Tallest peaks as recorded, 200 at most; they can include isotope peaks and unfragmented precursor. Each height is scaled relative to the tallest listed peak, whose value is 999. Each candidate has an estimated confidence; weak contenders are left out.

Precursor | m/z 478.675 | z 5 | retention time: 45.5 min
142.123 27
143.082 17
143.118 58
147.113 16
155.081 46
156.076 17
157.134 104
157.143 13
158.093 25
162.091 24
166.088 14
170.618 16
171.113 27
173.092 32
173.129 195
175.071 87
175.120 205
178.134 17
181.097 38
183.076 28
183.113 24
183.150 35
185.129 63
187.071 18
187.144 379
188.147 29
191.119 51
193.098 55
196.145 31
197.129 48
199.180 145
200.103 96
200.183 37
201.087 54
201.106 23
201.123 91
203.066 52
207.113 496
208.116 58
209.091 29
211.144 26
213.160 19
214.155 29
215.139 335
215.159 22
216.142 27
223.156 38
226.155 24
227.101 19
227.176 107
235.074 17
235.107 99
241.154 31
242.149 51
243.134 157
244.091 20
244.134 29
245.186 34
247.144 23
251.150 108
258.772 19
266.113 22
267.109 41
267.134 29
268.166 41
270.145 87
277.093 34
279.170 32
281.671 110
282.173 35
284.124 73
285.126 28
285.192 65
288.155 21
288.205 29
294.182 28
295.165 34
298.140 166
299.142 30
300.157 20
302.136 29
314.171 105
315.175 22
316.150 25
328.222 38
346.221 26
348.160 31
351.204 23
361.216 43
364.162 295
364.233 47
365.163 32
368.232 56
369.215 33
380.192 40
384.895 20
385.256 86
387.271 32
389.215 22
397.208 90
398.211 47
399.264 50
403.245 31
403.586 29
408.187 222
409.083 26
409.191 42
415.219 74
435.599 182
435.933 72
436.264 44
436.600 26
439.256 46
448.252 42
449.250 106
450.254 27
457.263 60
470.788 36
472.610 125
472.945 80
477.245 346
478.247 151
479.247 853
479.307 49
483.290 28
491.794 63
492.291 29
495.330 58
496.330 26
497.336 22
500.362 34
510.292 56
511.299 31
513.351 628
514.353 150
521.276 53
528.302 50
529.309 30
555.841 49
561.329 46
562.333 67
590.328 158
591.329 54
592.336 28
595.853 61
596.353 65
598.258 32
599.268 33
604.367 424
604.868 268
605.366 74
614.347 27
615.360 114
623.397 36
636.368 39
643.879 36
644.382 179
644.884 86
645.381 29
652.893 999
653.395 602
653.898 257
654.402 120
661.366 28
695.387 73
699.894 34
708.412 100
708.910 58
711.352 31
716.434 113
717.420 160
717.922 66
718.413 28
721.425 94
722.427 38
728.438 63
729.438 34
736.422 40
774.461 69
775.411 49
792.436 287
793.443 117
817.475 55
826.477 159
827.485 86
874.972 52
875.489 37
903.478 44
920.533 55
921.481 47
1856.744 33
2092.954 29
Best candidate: TLLEAIDSIEPPKRPTDKPLR, 99%
Formula: C106H181N29O33
Calculated mass: 2388.3377 Da
Share of listed intensity explained: 53%
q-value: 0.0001
Protein: Elongation factor 1-alpha (A0A6B9ESN0)
Precursor neutral mass: 2388.339 Da
Order not fixed by the main ion series: T1-L2, I6-D7, S8-I9, P15-D17
Annotated peaks: internal-AI-CO = 157.134; y1-NH3 = 158.093; internal-EA-CO = 173.092; internal-SI-CO = 173.129; internal-DS-CO = 175.071; y1 = 175.120; internal-EA-H2O = 183.076; internal-SI-H2O = 183.113; internal-PL-CO = 183.150; internal-AI = 185.129; a2 = 187.144; a2 iso1 = 188.147; b2-H2O = 197.129; internal-LL-CO = 199.180; internal-LL-CO iso1 = 200.183; internal-EA = 201.087; internal-SI = 201.123; internal-DS = 203.066; internal-EP-H2O = 209.091; internal-PL = 211.144; b2 = 215.139; b2 iso1 = 216.142; internal-PK = 226.155; internal-EP = 227.101; internal-LL = 227.176; internal-LE = 243.134; internal-LE iso1 = 244.134; y2 = 288.205; internal-IDS-H2O = 298.140; internal-IDS-H2O iso1 = 299.142; internal-AID = 300.157; internal-LEA = 314.171; internal-LEA iso1 = 315.175; internal-IDS = 316.150; b3 = 328.222; y3-NH3 = 368.232; y3 = 385.256; y10+++ = 403.245; y11+++ = 435.599; y11+++ iso1 = 435.933; y11+++ iso2 = 436.264; y11+++ iso3 = 436.600; b4-H2O = 439.256; b4 = 457.263; internal-PPKR = 479.307; y8++ = 491.794; y8++ iso1 = 492.291; b5-H2O = 510.292; b5-H2O iso1 = 511.299; y4 = 513.351; y4 iso1 = 514.353; b5 = 528.302; b5 iso1 = 529.309; y9++ = 555.841; y10-NH3++ = 595.853; y10-NH3++ iso1 = 596.353; y10++ = 604.367; y10++ iso1 = 604.868; y10++ iso2 = 605.366; y11-NH3++ = 644.382; y11-NH3++ iso1 = 644.884; y11-NH3++ iso2 = 645.381; y11++ = 652.893; y11++ iso1 = 653.395; y11++ iso2 = 653.898; y11++ iso3 = 654.402; b13-H2O++ = 695.387; y12-H2O++ = 708.412; y12-H2O++ iso1 = 708.910; y12++ = 717.420; y12++ iso1 = 717.922; y14++ = 817.475; y7 = 826.477; y7 iso1 = 827.485

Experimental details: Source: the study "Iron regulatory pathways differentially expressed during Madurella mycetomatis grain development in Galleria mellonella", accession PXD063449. The biological source of the sample is Madurella mycetomatis. Sample details: strain: MM55; material: mycelia; treatment: iron limitation; time: 7 days; medium: iron-deplete yeast nitrogen base with glucose and glutamine, pH 6.5; extract: SDS lysate, FASP tryptic digest. Peptides were produced with trypsin as the protease. Mass spectrometer Q Exactive, fragmentation HCD.